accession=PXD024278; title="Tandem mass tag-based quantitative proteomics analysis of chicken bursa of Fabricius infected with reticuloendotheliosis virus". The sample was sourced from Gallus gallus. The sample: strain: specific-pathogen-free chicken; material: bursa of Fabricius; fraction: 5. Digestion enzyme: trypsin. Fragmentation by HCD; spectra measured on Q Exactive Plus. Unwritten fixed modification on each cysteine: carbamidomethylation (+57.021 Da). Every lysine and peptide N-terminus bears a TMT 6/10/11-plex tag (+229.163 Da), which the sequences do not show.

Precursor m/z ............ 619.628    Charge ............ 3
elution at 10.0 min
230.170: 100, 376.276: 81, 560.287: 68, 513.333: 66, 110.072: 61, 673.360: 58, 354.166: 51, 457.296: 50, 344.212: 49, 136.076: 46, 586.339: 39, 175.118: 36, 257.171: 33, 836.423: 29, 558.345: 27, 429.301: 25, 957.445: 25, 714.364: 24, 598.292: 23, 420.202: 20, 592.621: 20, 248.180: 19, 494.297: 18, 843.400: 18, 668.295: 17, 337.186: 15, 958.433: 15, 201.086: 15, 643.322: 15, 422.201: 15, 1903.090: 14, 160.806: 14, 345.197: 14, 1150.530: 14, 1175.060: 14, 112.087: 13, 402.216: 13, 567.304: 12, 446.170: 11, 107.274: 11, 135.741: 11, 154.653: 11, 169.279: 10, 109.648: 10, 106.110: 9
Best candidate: DTNM[Oxidation]AENYCHK
Assignment confidence: 0.99
Modified residues: oxidation on M4
Calculated mass: 1855.8599 Da
Intensity explained: 54%
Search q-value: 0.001
Order taken from the database: T2-N3, M4-N7
Assignments:
230.170: 100 intact tag, 376.276: 81 y1, 560.287: 68 b3, 513.333: 66 y2, 110.072: 61 immonium H, 673.360: 58 y3, 354.166: 51 ?, 457.296: 50 ?, 344.212: 49 ?, 136.076: 46 immonium Y, 586.339: 39 ?, 175.118: 36 ?, 257.171: 33 y2^2, 836.423: 29 y4, 558.345: 27 ?, 429.301: 25 ?, 957.445: 25 b7-CH4SO, 714.364: 24 b5-CH4SO, 598.292: 23 precursor-CH4SO^3, 420.202: 20 ?, 592.621: 20 ?, 248.180: 19 ?, 494.297: 18 ?, 843.400: 18 b6-CH4SO, 668.295: 17 ?, 337.186: 15 y3^2, 958.433: 15 ?, 201.086: 15 ?, 643.322: 15 b4-CH4SO, 422.201: 15 ?, 1903.090: 14 ?, 160.806: 14 ?, 345.197: 14 b1, 1150.530: 14 ?, 1175.060: 14 ?, 112.087: 13 ?, 402.216: 13 ?, 567.304: 12 ?, 446.170: 11 ?, 107.274: 11 ?, 135.741: 11 ?, 154.653: 11 ?, 169.279: 10 ?, 109.648: 10 ?, 106.110: 9 ?